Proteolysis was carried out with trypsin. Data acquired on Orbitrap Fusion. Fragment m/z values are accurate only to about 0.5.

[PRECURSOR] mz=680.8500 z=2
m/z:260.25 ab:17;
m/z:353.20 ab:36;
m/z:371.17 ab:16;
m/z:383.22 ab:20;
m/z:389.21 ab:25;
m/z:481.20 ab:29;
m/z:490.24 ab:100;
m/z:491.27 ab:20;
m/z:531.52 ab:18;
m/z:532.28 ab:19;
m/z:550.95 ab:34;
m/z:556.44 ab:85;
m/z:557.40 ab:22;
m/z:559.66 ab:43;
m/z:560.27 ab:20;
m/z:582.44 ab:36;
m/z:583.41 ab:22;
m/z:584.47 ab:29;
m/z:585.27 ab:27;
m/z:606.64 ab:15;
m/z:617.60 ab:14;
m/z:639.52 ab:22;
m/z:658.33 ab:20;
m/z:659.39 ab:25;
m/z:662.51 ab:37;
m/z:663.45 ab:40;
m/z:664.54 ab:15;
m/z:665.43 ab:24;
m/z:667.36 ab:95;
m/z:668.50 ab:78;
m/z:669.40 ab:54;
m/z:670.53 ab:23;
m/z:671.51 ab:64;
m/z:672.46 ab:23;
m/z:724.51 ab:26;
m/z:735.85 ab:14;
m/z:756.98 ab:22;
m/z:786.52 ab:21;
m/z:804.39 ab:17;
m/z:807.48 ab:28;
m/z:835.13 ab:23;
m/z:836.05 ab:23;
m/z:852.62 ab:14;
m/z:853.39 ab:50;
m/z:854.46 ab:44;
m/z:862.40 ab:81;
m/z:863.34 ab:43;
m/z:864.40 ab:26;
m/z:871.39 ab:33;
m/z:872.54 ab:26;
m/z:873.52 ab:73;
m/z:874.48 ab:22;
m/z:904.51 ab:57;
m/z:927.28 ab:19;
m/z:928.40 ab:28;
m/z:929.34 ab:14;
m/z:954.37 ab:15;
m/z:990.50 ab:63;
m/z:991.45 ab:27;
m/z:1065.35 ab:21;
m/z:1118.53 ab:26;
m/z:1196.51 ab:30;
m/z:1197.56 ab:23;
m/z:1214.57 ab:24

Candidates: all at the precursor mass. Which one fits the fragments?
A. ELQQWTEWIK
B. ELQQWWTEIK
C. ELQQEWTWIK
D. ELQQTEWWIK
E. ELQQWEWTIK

ELQQWWTEIK, listed as B.

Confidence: 0.99
Fragment annotation:
ion	m/z
y2	260.25
b3-H2O	353.20
b3	371.17
y3	389.21
b4-H2O	481.20
y4	490.24
y4 iso1	491.27
y8²⁺	559.66
y5-H2O	658.33
y5-NH3	659.39
b5-H2O	667.36
parent-H2O²⁺	671.51
b6-H2O	853.39
y6	862.40
y6 iso1	863.34
b6	871.39
b7-H2O	954.37
y7	990.50
y7 iso1	991.45
y8	1118.53
b9-H2O	1196.51
b9	1214.57